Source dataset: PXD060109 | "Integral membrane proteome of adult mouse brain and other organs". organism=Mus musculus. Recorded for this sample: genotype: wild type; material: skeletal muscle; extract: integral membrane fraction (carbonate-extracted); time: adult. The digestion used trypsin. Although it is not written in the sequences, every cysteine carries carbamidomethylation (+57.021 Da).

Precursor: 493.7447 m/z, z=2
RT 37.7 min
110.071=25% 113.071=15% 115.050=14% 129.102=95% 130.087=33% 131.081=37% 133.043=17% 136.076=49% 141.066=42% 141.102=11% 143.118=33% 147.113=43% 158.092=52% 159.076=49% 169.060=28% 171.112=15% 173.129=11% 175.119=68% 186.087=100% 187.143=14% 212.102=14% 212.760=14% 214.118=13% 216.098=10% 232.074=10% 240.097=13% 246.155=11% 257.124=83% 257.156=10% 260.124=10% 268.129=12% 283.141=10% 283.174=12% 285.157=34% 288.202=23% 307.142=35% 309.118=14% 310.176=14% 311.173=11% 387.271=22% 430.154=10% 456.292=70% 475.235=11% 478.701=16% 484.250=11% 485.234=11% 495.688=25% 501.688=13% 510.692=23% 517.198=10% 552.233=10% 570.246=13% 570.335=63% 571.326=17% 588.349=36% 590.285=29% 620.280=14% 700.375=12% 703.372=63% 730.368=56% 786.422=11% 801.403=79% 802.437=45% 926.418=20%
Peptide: ANACNS[-18.0106]VIR (90%)
Error: -1.5 ppm | Explained intensity: 39% | Backbone bonds with an ion: 7 of 8 | Source protein: Sarcoplasmic/endoplasmic reticulum calcium ATPase 1 (Atp2a1, Q8R429) | Protein positions: 468-476 | Protein's organism: Mus musculus | Neutral mass: 985.475 Da
Peak labels: 133.043 -> immonium C(cam), 158.092 -> a2, 169.060 -> b2-NH3, 175.119 -> y1, 186.087 -> b2, 240.097 -> b3-NH3, 257.124 -> b3, 283.141 -> internal-NS[-18.0106]V, 288.202 -> y2, 387.271 -> y3, 456.292 -> y4, 485.234 -> parent-NH3++, 570.335 -> y5, 730.368 -> y6, 801.403 -> y7